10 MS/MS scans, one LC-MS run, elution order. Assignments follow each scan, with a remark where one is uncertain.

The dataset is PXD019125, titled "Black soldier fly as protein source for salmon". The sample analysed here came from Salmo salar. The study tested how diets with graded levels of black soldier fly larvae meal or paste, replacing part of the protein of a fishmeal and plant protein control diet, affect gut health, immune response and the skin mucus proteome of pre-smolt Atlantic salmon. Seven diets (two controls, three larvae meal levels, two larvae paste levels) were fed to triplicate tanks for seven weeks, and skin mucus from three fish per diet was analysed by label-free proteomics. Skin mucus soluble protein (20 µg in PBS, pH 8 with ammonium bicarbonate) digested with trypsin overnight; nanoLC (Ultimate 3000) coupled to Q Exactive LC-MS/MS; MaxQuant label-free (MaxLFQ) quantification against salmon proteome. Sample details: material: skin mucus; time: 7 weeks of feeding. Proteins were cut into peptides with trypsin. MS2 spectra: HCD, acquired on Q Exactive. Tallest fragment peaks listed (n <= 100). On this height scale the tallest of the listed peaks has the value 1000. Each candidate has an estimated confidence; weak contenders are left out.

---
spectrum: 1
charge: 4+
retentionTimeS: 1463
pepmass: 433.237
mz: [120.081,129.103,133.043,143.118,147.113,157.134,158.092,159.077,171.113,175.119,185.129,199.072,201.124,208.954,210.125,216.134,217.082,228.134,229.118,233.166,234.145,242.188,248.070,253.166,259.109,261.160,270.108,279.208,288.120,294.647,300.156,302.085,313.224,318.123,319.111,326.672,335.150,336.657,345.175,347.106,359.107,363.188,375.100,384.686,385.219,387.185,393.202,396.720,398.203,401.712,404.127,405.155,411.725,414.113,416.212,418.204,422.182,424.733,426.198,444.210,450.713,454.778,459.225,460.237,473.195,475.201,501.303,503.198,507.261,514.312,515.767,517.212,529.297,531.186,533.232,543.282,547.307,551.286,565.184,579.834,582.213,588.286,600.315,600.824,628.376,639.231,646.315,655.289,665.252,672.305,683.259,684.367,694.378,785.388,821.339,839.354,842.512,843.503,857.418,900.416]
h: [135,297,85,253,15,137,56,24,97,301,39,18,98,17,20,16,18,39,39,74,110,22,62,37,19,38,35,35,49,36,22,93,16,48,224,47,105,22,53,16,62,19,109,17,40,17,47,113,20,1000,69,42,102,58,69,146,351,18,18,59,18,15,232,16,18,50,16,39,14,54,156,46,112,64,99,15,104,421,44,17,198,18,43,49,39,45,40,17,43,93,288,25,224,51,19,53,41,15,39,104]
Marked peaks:
  158.092 y1-NH3
  175.119 y1
  242.188 b2
  270.108 internal-ASE-H2O
  288.120 internal-ASE
  300.156 internal-EVA
  313.224 b3
  336.657 y5-NH3++
  345.175 y5++
  385.219 internal-DIR
  387.185 internal-ASEV
  393.202 y6-NH3++
  401.712 y6++
  416.212 internal-KASE
  418.204 y3
  450.713 y7-NH3++
  459.225 y7++
  501.303 a5
  507.261 y8-NH3++
  515.767 y8++
  529.297 b5
  533.232 y4
  551.286 y9++
  600.824 y10++
  628.376 b6
  672.305 y5-NH3
  785.388 y6-NH3
  900.416 y7-NH3
Likeliest peptide: LKASEVAIDIRDNER selected as M+1 (very strong)
Modifications: none | Elemental formula: C72H125N23O26 | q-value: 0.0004 | Source protein: Gelsolin (LOC106584171, A0A1S3PAL0) | Location: 182-196 | Precursor neutral mass: 1728.919 Da (M+1 peak)

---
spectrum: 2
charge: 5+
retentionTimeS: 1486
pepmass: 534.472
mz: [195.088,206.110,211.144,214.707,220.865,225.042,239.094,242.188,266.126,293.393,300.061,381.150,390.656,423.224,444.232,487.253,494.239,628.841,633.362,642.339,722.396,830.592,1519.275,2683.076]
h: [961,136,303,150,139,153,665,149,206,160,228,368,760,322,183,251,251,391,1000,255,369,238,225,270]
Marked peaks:
  195.088 b2
  266.126 b3
  381.150 b4
  423.224 y3
  487.253 internal-PLFE
  494.239 b5
  633.362 y5
Likeliest peptide: GHADLMQHKEATSQEELKPLFEK selected as M+2 (strong)
Modifications: none | Elemental formula: C116H184N32O38S | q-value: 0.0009 | Source protein: Betaine--homocysteine S-methyltransferase 1 (bhmt, B5DGE7) | Location: 373-395 | Precursor neutral mass: 2667.324 Da (M+2 peak)

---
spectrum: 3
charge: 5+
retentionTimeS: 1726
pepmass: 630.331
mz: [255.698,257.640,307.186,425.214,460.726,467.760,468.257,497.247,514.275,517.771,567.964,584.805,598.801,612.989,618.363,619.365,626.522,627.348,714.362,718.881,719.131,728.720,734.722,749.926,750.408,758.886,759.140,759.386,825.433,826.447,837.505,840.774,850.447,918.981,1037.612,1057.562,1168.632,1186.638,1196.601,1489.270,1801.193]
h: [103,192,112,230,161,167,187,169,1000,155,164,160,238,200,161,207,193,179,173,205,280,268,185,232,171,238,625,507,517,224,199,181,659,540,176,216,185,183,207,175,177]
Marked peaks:
  257.640 y5++
  497.247 y5-NH3
  514.275 y5
  598.801 b10++
  612.989 y16+++
  618.363 y11++
  626.522 parent-NH3^5
  627.348 y6
  728.720 y19+++
  758.886 b13-NH3++
  759.386 b13-NH3++ isotope
  825.433 b7
  837.505 y8
  850.447 y15++
  918.981 y16++
  1196.601 b10
Likeliest peptide: LC(+57.02)ARPNLHAYLHSDDFKNRPIIPGNRA selected as M+2 (strong)
Modifications: carbamidomethylation on C2 | Elemental formula: C138H217N45O38S | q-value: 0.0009 | Source protein: Glutathione S-transferase (GSTP1, B5XDI5) | Location: 185-211 | Precursor neutral mass: 3146.619 Da (M+2 peak)

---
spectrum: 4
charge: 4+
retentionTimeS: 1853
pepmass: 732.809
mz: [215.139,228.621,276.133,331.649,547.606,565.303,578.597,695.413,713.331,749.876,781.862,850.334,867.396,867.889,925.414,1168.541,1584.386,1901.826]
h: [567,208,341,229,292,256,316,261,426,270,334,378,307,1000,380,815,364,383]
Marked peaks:
  215.139 b2
  565.303 y4
  578.597 y15+++
  713.331 y12++
  781.862 y13++
  867.396 y15++
Likeliest peptide: TLFQEDDDDDGNHSAC(+57.02)GVDRDYNLR selected as M+1 (weak)
Precursor neutral mass: 2927.207 Da (M+1 peak)

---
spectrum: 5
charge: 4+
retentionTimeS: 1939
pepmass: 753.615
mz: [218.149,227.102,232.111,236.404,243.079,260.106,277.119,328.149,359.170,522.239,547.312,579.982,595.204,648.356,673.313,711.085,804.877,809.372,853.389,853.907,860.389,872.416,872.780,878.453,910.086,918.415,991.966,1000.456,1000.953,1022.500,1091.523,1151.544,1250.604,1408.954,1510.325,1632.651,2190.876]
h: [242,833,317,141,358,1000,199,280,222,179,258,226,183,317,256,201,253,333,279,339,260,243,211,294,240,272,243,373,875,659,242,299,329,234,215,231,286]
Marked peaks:
  218.149 y2
  328.149 internal-PET
  547.312 y5
  648.356 y6
  853.907 y16-NH3++
  872.416 b16-NH3++
  878.453 y8
  918.415 y17-NH3++
  1022.500 y10
  1151.544 y11
  1250.604 y12
Likeliest peptide: GIPETFGKVDNEETDKVESGETTTDLAK selected as M+1 (strong)
Modifications: none | Elemental formula: C127H204N32O52 | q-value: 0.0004 | Source protein: N(G),N(G)-dimethylarginine dimethylaminohydrolase 2 (DDAH2, B5X0W7) | Location: 17-44 | Precursor neutral mass: 3010.431 Da (M+1 peak)

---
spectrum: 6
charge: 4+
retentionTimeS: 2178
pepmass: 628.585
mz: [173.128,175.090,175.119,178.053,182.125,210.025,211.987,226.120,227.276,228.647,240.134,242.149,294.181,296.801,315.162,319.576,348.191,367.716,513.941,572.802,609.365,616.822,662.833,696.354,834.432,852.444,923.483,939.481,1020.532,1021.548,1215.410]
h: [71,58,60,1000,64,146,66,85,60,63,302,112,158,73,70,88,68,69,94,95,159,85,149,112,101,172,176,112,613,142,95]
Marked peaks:
  226.120 internal-PAG
  240.134 b2-H2O
  294.181 y2
  315.162 b3
  609.365 y5
  834.432 y8-H2O
  852.444 y8
  923.483 y9
  1020.532 y10
Likeliest peptide: EKGYSDKTQIQVLPAGGETTLFK selected as M+1 (strong)
Modifications: none | Elemental formula: C112H180N28O37 | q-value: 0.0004 | Precursor neutral mass: 2510.311 Da (M+1 peak)

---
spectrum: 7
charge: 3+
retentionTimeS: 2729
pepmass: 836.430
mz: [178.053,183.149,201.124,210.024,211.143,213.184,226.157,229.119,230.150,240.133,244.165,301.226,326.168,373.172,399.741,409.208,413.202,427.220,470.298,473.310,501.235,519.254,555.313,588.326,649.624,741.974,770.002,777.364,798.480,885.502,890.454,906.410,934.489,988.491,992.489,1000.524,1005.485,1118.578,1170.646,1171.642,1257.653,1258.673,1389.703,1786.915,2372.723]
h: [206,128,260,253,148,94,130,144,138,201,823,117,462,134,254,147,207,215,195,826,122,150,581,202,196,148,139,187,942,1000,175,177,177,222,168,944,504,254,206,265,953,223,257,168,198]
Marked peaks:
  183.149 internal-PL-CO
  201.124 a2
  211.143 internal-PL
  226.157 y2-H2O
  229.119 b2
  230.150 internal-TK
  244.165 y2
  373.172 internal-SGLD
  399.741 y7++
  413.202 internal-LDSP
  427.220 internal-PLDT
  470.298 b4
  473.310 y4
  555.313 internal-PLDTK
  588.326 y5
  798.480 y7
  885.502 y8
  1000.524 y9
  1005.485 b9
  1118.578 b10
  1170.646 y11
  1171.642 y11 isotope
  1257.653 y12
Likeliest peptide: VEKLADDFSLMSGLDSPLDTKPK selected as M+1 (very strong)
Modifications: none | Elemental formula: C110H180N26O38S | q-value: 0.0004 | Source protein: Calpastatin (cast, A0ABM3DQ87) | Precursor neutral mass: 2506.268 Da (M+1 peak)

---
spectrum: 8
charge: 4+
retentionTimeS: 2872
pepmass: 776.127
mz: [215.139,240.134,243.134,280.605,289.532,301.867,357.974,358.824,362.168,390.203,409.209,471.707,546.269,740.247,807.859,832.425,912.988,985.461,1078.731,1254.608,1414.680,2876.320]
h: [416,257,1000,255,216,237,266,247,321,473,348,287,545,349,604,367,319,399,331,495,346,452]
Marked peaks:
  215.139 a2
  243.134 b2
  390.203 b3
  409.209 y3
  546.269 y4
  832.425 y7
  985.461 b29+++
  1254.608 y11
Likeliest peptide: LEFVDVATGSLGQGLGAAC(+57.02)GMAYTGKHFDK selected as M+1 (weak)
Precursor neutral mass: 3100.479 Da (M+1 peak)

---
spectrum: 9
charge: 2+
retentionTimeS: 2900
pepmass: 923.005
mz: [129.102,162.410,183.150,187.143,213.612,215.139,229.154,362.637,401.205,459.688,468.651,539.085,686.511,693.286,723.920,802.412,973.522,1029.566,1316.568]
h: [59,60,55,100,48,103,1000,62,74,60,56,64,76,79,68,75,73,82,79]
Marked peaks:
  187.143 a2
  215.139 b2
  229.154 y2
  401.205 b4
  1029.566 b11
Likeliest peptide: TLADKLGGSSVVTLEGSPI selected as M+1 (weak)
Precursor neutral mass: 1843.995 Da (M+1 peak)

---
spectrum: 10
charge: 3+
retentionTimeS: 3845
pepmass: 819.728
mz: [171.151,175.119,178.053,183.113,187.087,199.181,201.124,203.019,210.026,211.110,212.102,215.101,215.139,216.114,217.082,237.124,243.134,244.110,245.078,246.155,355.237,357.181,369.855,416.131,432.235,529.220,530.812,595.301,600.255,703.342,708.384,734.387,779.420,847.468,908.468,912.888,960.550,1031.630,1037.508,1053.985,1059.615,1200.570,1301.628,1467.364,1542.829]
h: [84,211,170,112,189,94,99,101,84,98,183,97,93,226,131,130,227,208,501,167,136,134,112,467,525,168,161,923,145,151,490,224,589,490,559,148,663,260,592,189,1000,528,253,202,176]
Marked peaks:
  175.119 y1
  216.114 a2
  244.110 b2
  246.155 y2
  355.237 internal-QLI
  357.181 internal-DQL
  432.235 y3
  595.301 y4
  708.384 y5
  779.420 y6
  908.468 y7
  1037.508 y8
  1200.570 y9
  1301.628 y10
Likeliest peptide: GWGDQLIWAQTYEEALYWAR selected as M+1 (very strong)
Modifications: none | Elemental formula: C116H158N28O32 | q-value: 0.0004 | Precursor neutral mass: 2456.162 Da (M+1 peak)